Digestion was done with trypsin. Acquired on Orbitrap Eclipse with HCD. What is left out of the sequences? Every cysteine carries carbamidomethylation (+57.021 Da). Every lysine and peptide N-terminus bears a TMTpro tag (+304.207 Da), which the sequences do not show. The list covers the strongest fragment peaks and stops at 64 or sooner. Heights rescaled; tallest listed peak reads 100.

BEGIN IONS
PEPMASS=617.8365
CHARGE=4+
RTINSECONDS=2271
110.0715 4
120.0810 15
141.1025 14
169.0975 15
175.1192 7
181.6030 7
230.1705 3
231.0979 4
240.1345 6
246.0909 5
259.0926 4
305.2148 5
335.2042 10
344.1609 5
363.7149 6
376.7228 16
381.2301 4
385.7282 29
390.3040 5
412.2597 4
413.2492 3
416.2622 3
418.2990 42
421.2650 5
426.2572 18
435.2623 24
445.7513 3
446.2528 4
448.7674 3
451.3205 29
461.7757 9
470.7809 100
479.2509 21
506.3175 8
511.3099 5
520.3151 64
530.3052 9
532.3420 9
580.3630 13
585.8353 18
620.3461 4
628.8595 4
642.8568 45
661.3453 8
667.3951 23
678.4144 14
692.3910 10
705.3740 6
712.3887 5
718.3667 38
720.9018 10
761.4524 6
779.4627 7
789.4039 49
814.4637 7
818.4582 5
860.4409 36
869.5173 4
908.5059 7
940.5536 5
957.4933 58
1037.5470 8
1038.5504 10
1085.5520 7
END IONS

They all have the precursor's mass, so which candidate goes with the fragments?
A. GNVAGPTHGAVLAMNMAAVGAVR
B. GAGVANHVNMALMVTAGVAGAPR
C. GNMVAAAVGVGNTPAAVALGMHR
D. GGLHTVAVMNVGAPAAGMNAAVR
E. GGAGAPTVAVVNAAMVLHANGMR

Which one? D, GGLHTVAVMNVGAPAAGMNAAVR. Ion matches (b and y): 2 for A, 1 for B, 1 for C, 22 for D and 1 for E.

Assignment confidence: 99%
Identified fragments:
175.1192	y1
416.2622	y4
530.3052	y5
661.3453	y6
718.3667	y7
789.4039	y8
860.4409	y9
957.4933	y10
479.2509	y10^2+
1085.5520	y12
532.3420	b3
335.2042	b4^2+
385.7282	b5^2+
869.5173	b6
435.2623	b6^2+
940.5536	b7
470.7809	b7^2+
520.3151	b8^2+
585.8353	b9^2+
642.8568	b10^2+
692.3910	b11^2+
720.9018	b12^2+
376.7228	b5-18^2+
426.2572	b6-18^2+
461.7757	b7-18^2+
511.3099	b8-18^2+
712.3887	b12-17^2+
141.1025	internal-AP-28
169.0975	internal-AP
240.1345	internal-APA
246.0909	internal-MN
110.0715	H immonium
305.2148	cleaved tag